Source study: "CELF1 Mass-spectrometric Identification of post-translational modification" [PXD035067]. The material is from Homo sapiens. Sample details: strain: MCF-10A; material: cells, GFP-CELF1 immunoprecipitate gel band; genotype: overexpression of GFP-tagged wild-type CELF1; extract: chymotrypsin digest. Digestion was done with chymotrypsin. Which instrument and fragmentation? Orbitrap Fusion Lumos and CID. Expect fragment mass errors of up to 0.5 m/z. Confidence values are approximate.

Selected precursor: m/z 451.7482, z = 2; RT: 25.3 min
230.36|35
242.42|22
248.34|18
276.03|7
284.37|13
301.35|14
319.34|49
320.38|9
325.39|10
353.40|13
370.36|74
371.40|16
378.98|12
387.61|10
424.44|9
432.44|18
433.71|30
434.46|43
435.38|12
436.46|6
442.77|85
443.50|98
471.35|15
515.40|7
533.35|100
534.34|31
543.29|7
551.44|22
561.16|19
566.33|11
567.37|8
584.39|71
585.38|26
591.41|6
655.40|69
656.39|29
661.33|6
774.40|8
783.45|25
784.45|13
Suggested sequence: GALQTLAGAT
Confidence in the match: very strong, 99%
Modifications: none
Calculated monoisotopic mass: 901.4869 Da
Intensity explained: 67%
Backbone bonds with an ion: 7 of 9
Protein match: CUGBP Elav-like family member 1 (CELF1, Q92879)
Species: Homo sapiens
Measured neutral mass: 901.482 Da
Termini: one end was not made by the enzyme
Order not shown by the fragments: G1-A2, G8-A9
Peak identities: y3+ at 248.34 | y4+ at 319.34 | y5+ at 432.44 | y6+ at 533.35 | y7+ at 661.33 | y8+ at 774.40 | b3+ at 242.42 | b4+ at 370.36 | b5+ at 471.35 | b6+ at 584.39 | b7+ at 655.40 | b9+ at 783.45 | y4-H2O+ at 301.35 | y6-H2O+ at 515.40 | b4-NH3+ at 353.40 | b6-H2O+ at 566.33 | precursor-H2O++ at 442.77 | b4+ 13C at 371.40 | y6+ 13C at 534.34 | b6+ 13C at 585.38 | b7+ 13C at 656.39 | b9+ 13C at 784.45